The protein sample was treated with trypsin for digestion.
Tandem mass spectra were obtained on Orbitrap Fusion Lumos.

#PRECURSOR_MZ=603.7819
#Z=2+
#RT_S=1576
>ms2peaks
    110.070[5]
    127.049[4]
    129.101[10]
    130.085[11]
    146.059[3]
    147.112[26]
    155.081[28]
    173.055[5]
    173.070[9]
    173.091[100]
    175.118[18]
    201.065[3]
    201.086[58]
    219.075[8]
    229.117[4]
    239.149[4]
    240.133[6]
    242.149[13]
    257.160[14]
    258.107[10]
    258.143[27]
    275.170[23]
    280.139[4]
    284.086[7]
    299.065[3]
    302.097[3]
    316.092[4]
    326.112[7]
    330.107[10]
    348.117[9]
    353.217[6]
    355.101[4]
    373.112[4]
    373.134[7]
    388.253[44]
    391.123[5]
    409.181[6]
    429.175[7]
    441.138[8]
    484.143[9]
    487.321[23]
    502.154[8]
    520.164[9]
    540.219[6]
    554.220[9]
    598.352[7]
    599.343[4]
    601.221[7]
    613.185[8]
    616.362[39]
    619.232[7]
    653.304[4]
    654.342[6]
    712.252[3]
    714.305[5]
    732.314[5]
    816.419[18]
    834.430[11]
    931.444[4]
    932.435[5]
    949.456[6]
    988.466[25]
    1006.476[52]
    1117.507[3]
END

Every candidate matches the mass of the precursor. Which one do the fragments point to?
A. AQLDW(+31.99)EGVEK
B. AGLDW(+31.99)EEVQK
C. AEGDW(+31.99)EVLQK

(C)
b and y ions matched in the spectrum: 1 for A, 3 for B and 11 for C.

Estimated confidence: 90%
Ions assigned:
m/z 147.11: y1
m/z 275.17: y2
m/z 388.25: y3
m/z 487.32: y4
m/z 616.36: y5
m/z 834.43: y6
m/z 949.46: y7
m/z 1006.48: y8
m/z 201.09: b2
m/z 258.11: b3
m/z 373.13: b4
m/z 129.10: y1-H2O
m/z 130.09: y1-NH3
m/z 257.16: y2-H2O
m/z 258.14: y2-NH3
m/z 598.35: y5-H2O
m/z 599.34: y5-NH3
m/z 816.42: y6-H2O
m/z 931.44: y7-H2O
m/z 932.44: y7-NH3
m/z 988.47: y8-H2O
m/z 1117.51: y9-H2O
m/z 173.09: a2
m/z 173.06: int(GD)
m/z 229.12: int(EV)
m/z 242.15: int(LQ)
m/z 284.09: int(EGD-H2O)
m/z 302.10: int(EGD)
m/z 330.11: int(W(+31.99)E-H2O)
m/z 348.12: int(W(+31.99)E)
m/z 391.12: int(GDW(+31.99))
m/z 520.16: int(EGDW(+31.99))